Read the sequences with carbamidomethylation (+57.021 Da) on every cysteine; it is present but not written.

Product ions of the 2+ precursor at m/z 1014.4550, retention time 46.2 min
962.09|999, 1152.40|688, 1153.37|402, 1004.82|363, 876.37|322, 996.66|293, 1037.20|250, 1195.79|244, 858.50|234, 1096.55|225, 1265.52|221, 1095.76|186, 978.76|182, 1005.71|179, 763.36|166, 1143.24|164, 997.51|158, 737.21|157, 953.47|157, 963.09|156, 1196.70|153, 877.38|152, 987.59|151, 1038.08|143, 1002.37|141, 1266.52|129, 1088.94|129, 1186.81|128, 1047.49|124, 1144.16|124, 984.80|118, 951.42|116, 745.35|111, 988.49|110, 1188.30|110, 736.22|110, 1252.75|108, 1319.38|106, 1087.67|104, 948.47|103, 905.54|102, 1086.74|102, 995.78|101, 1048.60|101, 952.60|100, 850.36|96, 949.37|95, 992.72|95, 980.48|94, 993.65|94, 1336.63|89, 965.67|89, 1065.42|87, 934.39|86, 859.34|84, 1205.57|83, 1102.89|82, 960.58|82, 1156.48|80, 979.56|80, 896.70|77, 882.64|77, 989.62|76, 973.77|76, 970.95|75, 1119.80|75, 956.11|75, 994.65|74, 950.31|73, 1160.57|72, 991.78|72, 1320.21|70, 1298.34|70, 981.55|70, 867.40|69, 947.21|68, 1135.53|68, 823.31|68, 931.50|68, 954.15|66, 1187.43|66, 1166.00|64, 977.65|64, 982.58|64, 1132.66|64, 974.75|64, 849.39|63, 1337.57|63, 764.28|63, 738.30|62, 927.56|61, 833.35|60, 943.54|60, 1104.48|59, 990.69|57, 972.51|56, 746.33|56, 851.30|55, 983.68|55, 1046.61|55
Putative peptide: TGPCFTVISNQMCQGQLS
Estimated probability: 90%
Mods: only the fixed ones
Formula: C83H134N24O29S3
Precursor mass error: +2.2 ppm
Intensity explained: 23%
Bonds covered: 6 of 17
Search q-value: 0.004
Protein: Fibrillin-1 (FBN1, P35555)
Species: Homo sapiens
Precursor neutral mass: 2026.895 Da
Residues whose order the peaks leave open: T1-V7, C13-S18
Peaks accounted for: b7-H2O = 745.35, b7-H2O iso1 = 746.33, b7 = 763.36, b7 iso1 = 764.28, y7 = 823.31, b8 = 876.37, b8 iso1 = 877.38, y8 = 951.42, y9 = 1065.42, y10 = 1152.40, y10 iso1 = 1153.37, b11-H2O = 1187.43, b11 = 1205.57, y11 = 1265.52, y11 iso1 = 1266.52, b12 = 1336.63, b12 iso1 = 1337.57

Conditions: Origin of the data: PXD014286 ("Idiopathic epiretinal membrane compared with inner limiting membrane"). Source organism: Homo sapiens. Sample conditions: material: epiretinal membrane; clinical group: idiopathic epiretinal membrane. The protein sample was treated with trypsin for digestion. Instrument = Orbitrap Fusion; fragmentation = CID. Fragments were measured at unit resolution, so match them within 0.5 m/z.